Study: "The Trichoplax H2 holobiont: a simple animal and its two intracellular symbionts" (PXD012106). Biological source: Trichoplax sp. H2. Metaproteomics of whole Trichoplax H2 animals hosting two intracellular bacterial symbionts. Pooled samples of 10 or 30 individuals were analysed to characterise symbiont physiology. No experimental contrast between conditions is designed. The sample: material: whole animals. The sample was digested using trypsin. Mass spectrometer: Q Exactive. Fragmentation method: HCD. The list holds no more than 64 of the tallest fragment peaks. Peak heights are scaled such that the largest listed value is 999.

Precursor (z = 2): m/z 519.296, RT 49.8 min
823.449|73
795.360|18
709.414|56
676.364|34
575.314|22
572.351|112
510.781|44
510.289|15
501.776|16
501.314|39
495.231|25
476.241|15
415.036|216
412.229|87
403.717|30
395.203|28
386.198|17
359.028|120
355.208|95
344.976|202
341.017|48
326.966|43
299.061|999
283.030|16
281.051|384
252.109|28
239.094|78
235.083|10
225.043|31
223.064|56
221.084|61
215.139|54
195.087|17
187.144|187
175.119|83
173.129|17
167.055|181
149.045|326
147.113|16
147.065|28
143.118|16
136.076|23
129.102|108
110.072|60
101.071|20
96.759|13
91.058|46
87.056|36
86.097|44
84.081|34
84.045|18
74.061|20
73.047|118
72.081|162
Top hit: TLNHANIVR, 99%
Mods: none; Elemental formula: C44H76N16O13; Explained intensity: 26%; Bond coverage: 5 of 8; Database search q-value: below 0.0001; Measured neutral mass: 1036.577 Da; Stretches of unproven order: T1-L2, N6-V8
Annotated peaks: 72.08 = immonium V, 74.06 = a1, 86.10 = immonium L/I, 87.06 = immonium N, 110.07 = immonium H, 175.12 = y1, 187.14 = a2, 215.14 = b2, 355.21 = y6^2, 403.72 = y7-NH3^2, 412.23 = y7^2, 501.31 = y4, 510.29 = precursor-H2O^2, 510.78 = precursor-NH3^2, 572.35 = y5, 709.41 = y6, 823.45 = y7